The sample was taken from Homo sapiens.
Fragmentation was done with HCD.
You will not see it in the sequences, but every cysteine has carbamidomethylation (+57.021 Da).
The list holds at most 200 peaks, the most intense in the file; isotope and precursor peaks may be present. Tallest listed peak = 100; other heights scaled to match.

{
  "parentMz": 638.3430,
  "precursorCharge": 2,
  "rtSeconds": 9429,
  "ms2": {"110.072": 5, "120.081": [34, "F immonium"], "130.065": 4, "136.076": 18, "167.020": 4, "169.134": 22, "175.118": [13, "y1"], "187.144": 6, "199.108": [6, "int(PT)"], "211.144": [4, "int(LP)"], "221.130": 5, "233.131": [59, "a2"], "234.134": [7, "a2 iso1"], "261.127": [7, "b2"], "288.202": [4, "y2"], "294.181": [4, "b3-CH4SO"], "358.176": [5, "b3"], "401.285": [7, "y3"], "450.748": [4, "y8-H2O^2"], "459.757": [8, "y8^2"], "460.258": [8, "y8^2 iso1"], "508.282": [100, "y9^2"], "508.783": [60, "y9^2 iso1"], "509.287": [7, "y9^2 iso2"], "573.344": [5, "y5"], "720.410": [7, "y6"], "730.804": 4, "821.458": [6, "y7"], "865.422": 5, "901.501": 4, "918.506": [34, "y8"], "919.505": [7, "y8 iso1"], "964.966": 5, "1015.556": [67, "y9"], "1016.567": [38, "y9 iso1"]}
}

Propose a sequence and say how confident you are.
M(ox)LPPTFGDLLR (prob. 99%)